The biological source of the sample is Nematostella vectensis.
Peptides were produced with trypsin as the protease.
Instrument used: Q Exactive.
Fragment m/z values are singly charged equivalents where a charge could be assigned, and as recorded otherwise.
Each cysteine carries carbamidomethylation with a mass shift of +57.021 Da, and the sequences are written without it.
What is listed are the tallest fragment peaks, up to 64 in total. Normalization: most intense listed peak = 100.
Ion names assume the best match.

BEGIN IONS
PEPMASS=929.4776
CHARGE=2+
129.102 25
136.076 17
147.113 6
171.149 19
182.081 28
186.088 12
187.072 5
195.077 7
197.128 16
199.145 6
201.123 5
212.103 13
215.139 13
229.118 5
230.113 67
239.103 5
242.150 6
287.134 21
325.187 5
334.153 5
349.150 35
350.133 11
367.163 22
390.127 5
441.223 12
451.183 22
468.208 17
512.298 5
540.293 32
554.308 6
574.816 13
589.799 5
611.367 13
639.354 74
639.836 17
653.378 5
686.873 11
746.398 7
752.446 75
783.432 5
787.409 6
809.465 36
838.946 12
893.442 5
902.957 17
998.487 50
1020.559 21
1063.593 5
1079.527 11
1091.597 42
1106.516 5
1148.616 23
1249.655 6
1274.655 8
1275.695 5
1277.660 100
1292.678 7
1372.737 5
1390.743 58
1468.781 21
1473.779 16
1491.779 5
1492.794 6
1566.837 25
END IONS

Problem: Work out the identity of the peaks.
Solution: 182.08 -> y1; 239.10 -> y2; 367.16 -> y3; 468.21 -> y4; 1106.52 -> y11; 199.15 -> b2; 540.29 -> b5; 639.35 -> b6; 752.45 -> b7; 809.47 -> b8; 1020.56 -> b10; 1091.60 -> b11; 1148.62 -> b12; 574.82 -> b12²⁺; 1277.66 -> b13; 1390.74 -> b14; 1491.78 -> b15; 746.40 -> b15²⁺; 838.95 -> b17²⁺; 349.15 -> y3-H2O; 350.13 -> y3-NH3; 451.18 -> y4-NH3; 1372.74 -> b14-H2O; 686.87 -> b14-H2O²⁺; 1473.78 -> b15-H2O; 171.15 -> a2; 512.30 -> a5; 611.37 -> a6; 186.09 -> int(NA); 187.07 -> int(GE); 197.13 -> int(IT-H2O); 212.10 -> int(PN); 215.14 -> int(IT); 230.11 -> int(TQ); 287.13 -> int(TQG); 441.22 -> int(VGFH); 136.08 -> Imm-Y; 1492.79 -> b15+i

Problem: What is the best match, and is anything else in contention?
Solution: VVGFHVLGPNAGEITQGY
How sure: 99%